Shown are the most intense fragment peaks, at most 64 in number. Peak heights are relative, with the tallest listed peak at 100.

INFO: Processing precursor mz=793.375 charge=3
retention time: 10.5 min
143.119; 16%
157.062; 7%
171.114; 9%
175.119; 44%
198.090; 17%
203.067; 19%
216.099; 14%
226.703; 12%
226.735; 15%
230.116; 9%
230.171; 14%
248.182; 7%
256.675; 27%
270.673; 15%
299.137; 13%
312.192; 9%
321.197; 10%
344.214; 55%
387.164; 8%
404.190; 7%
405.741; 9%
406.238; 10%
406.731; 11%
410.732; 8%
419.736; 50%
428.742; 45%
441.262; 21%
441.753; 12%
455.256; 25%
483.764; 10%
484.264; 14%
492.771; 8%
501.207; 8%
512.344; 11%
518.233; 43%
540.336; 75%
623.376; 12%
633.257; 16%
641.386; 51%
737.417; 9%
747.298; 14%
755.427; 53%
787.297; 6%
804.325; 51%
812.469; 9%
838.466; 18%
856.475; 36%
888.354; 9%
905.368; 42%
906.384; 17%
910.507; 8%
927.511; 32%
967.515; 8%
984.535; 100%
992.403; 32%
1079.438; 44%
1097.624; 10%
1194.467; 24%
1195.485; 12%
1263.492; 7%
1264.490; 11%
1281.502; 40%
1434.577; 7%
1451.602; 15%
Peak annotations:
ion	m/z
internal GL-CO	143.119
internal GL	171.114
y1	175.119
internal TN-H2O	198.090
internal SD	203.067
internal TN	216.099
internal TAG	230.116
intact tag	230.171
b1	344.214
y3-NH3	387.164
y3	404.190
y4-NH3	501.207
a3	512.344
y4	518.233
b3	540.336
b4-H2O	623.376
y5	633.257
b4	641.386
b5-H2O	737.417
y6	747.298
b5	755.427
y7-NH3	787.297
y7	804.325
b6-H2O	838.466
b6	856.475
y8-NH3	888.354
y8	905.368
y8+i	906.384
b7	927.511
b8-NH3	967.515
b8	984.535
y9	992.403
y10	1079.438
b9	1097.624
y11	1194.467
y11+i	1195.485
y12-H2O	1263.492
y12	1281.502
y14-NH3	1434.577
y14	1451.602
Proposed sequence: [+229.1629]-NPVTNTAGLSDSSTGNDNNDR
Assignment confidence: 90%
Share of listed intensity explained: 74%
Bond coverage: 18 of 20
Neutral mass: 2377.103 Da

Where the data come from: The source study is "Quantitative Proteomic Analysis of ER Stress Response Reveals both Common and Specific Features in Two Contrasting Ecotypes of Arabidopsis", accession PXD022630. Derived from Arabidopsis thaliana. The sample: material: whole seedlings. The proteins underwent trypsin digestion. Instrument: Q Exactive, HCD.